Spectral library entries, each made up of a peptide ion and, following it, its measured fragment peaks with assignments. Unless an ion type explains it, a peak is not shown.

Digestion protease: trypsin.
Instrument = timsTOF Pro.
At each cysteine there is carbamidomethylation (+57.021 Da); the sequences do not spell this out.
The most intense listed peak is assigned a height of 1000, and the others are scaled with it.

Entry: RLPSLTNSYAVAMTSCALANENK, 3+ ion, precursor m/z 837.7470
(487.210,64) [y(4)-NH3],
(504.237,206) [y(4)],
(507.769,170) [b(9)-H2O++],
(508.269,184) [b(9)-NH3++],
(567.352,30) [b(5)],
(575.274,337) [y(5)],
(593.322,45) [b(11)-NH3++],
(668.408,41) [b(6)],
(671.333,34) [y(6)-NH3],
(688.361,187) [y(6)],
(694.354,67) [b(13)-NH3++],
(704.824,46) [y(13)++],
(759.394,222) [y(7)],
(782.453,94) [b(7)],
(851.464,221) [b(8)-H2O],
(869.481,430) [b(8)],
(903.433,31) [b(17)-H2O++],
(912.443,66) [b(17)++],
(919.427,318) [y(8)],
(1006.455,365) [y(9)],
(1032.546,333) [b(9)],
(1090.489,68) [y(10)-NH3],
(1103.579,1000) [b(10)],
(1107.504,526) [y(10)],
(1202.644,900) [b(11)],
(1238.550,294) [y(11)],
(1273.686,705) [b(12)],
(1291.580,178) [y(12)-H2O],
(1309.579,211) [y(12)],
(1404.727,157) [b(13)],
(1462.677,36) [y(14)-NH3],
(1479.680,40) [y(14)],
(1487.765,128) [b(14)-H2O],
(1505.774,286) [b(14)],
(1574.788,81) [b(15)-H2O],
(2008.011,125) [b(19)],
(2251.067,52) [b(21)]
Confidence: 99%

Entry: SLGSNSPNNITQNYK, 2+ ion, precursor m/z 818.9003
(258.141,15) [b(3)],
(310.173,41) [y(2)],
(317.182,16) [a(4)],
(345.175,23) [b(4)],
(346.133,18) [int GSNS],
(407.190,17) [y(3)-NH3],
(424.217,94) [y(3)],
(441.206,35) [b(5)-H2O],
(442.190,32) [b(5)-NH3],
(459.219,46) [b(5)],
(518.255,21) [a(6)],
(528.239,80) [b(6)-H2O],
(529.224,34) [b(6)-NH3],
(535.252,23) [y(4)-NH3],
(546.248,109) [b(6)],
(552.274,112) [y(4)],
(637.804,24) [y(11)-H2O++],
(646.813,28) [y(11)++],
(653.323,382) [y(5)],
(709.832,67) [y(13)-H2O++],
(757.346,28) [b(8)],
(766.408,88) [y(6)],
(854.366,21) [b(9)-NH3],
(871.384,32) [b(9)],
(880.450,69) [y(7)],
(984.470,98) [b(10)],
(994.491,69) [y(8)],
(1067.496,29) [b(11)-H2O],
(1074.520,43) [y(9)-NH3],
(1085.521,21) [b(11)],
(1091.543,583) [y(9)],
(1160.568,16) [y(10)-H2O],
(1178.575,225) [y(10)],
(1213.582,23) [b(12)],
(1274.597,48) [y(11)-H2O],
(1292.617,76) [y(11)],
(1327.605,24) [b(13)],
(1361.627,24) [y(12)-H2O],
(1379.649,80) [y(12)],
(1418.652,140) [y(13)-H2O],
(1436.672,348) [y(13)],
(1472.662,19) [b(14)-H2O],
(1549.758,40) [y(14)],
(1636.787,1000) [prec]
Confidence: 99%